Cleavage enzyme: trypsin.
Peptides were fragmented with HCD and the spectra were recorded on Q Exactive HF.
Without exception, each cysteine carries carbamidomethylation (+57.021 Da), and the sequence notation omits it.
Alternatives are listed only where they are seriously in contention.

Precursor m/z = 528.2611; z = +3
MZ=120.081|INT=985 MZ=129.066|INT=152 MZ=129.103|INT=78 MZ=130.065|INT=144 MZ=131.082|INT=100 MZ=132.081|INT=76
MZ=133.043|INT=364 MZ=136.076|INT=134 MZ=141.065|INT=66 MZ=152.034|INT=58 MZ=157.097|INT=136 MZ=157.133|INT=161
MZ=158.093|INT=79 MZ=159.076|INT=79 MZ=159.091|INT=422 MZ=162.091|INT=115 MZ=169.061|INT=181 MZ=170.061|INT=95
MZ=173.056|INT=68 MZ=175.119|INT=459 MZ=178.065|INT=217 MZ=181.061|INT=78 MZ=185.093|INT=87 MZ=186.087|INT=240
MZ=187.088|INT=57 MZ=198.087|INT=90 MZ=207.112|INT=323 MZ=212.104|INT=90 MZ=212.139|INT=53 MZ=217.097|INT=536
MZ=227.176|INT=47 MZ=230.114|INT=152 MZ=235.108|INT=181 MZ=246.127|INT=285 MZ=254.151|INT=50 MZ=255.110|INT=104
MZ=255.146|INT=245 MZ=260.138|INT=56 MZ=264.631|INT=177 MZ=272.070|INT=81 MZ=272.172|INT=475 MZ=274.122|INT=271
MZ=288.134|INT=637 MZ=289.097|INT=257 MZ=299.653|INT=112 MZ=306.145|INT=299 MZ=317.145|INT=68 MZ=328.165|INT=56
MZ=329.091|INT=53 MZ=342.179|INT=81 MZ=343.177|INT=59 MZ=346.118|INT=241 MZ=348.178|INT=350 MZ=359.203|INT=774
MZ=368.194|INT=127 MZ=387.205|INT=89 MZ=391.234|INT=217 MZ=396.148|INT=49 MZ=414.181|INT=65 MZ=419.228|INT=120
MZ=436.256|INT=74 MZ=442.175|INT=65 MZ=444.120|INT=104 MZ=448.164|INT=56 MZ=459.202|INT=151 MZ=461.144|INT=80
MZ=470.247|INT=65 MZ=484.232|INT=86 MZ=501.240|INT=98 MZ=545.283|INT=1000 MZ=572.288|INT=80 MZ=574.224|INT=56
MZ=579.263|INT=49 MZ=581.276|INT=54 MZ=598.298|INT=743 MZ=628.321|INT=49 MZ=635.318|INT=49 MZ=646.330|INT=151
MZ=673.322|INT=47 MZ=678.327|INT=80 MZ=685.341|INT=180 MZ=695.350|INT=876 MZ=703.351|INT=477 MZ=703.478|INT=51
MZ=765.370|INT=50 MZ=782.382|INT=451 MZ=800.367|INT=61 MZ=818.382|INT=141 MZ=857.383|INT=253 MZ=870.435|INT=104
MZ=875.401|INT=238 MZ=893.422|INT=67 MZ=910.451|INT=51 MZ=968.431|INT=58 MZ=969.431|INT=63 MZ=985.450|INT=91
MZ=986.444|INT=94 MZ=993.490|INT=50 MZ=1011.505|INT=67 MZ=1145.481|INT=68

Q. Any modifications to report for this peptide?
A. None.

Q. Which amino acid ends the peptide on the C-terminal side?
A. Arginine (R).

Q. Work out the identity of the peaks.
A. {"175.12": "y1", "501.24": "y3", "598.30": "y4", "299.65": "y4++", "695.35": "y5", "348.18": "y5++", "782.38": "y6", "186.09": "b2", "346.12": "b3", "459.20": "b4", "572.29": "b5", "581.28": "y4-NH3", "678.33": "y5-NH3", "893.42": "y7-NH3", "169.06": "b2-NH3", "329.09": "b3-NH3", "442.18": "b4-NH3", "158.09": "a2", "317.15": "internal TQS", "387.21": "internal CLI", "133.04": "imm(C(cam))", "136.08": "imm(Y)"}

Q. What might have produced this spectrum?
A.
#1 GQCLITQSPPYYR | 0.99
Likely interfering peptide: FSAICQGDGTWSPR (3+, m/z 527.91): b2 235.11, y2 272.17, b3 306.15, y3 359.20, b4 419.23, y4 545.28, b5 579.26, y5 646.33, y6 703.35, y7 818.38, y8 875.40